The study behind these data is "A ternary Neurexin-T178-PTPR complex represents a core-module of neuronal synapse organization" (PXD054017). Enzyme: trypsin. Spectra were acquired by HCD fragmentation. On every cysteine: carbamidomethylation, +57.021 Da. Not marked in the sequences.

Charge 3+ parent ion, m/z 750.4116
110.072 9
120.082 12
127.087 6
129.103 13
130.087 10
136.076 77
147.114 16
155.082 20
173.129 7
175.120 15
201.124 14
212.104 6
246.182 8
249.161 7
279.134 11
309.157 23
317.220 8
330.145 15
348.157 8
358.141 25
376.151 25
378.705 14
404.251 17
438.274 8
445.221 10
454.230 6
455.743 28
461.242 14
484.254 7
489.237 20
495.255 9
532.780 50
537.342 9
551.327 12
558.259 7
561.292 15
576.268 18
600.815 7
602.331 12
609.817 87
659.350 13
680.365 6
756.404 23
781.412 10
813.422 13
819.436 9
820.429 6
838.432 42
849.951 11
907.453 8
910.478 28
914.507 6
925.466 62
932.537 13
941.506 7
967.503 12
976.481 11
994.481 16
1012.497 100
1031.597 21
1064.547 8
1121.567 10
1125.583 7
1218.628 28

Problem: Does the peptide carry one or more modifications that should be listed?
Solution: Negative.

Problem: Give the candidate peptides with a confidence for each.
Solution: AAGPPTPGLGLVPGPGPGPGPGSVSR [0.99]

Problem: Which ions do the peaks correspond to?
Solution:
ion	m/z
y1	175.120
int. GPG	212.104
int. PGPG	309.157
y8++	378.705
int. PGLGL	438.274
y10++	455.743
y11++	484.254
b6	495.255
y12++	532.780
int. PGLGLV	537.342
y13++	561.292
y14-H2O++	600.815
y6	602.331
y14++	609.817
y7	659.350
y8	756.404
y9	813.422
b10	819.436
y10	910.478
b11-H2O	914.507
y11	967.503
b12	1031.597
y12	1064.547
y13	1121.567
y14	1218.628

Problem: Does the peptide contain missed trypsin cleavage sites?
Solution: Missed cleavages: none.

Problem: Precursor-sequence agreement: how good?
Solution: The calculated value is m/z 750.4061, and the resulting error is +7.4 ppm.